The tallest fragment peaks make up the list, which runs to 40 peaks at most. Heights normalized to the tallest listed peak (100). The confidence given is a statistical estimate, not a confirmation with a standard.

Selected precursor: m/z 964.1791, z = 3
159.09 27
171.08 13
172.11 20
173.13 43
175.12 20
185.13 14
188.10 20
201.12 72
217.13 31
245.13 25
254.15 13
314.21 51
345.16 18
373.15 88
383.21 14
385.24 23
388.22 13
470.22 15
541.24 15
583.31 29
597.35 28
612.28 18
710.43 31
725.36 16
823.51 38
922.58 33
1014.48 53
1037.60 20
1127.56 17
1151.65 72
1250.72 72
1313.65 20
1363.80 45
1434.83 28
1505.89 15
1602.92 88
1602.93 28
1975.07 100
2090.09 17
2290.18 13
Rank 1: SIIASELSDPGW[Dioxidation]PAALVNDVLLTLHAR
Match confidence: 85%
Other possibilities: anything else (prob. 15%)
PTMs: dioxidation on W12
Mass error: -2.8 ppm
Cleavages seen: 18 of 26
Order not fixed by the main ion series: S1-I2, S5-S8, P10-W12, T23-L24, H25-A26
Annotation:
159.09 27 Imm-W
171.08 13 ?
172.11 20 ?
173.13 43 a2
175.12 20 y1
185.13 14 int. IA
188.10 20 ?
201.12 72 b2
217.13 31 ?
245.13 25 ?
254.15 13 ?
314.21 51 b3
345.16 18 ?
373.15 88 int. PGW[Dioxidation]
383.21 14 y3
385.24 23 b4
388.22 13 ?
470.22 15 ?
541.24 15 int. PGW[Dioxidation]PA
583.31 29 b6-H2O
597.35 28 y5
612.28 18 int. PGW[Dioxidation]PAA
710.43 31 y6
725.36 16 ?
823.51 38 y7
922.58 33 y8
1014.48 53 ?
1037.60 20 y9
1127.56 17 ?
1151.65 72 y10
1250.72 72 y11
1313.65 20 ?
1363.80 45 y12
1434.83 28 y13
1505.89 15 y14
1602.92 88 ?
1602.93 28 y15
1975.07 100 y18
2090.09 17 y19
2290.18 13 ?

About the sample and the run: The sample material stems from Arabidopsis thaliana. Digestion was done with trypsin. Spectra were acquired by HCD fragmentation.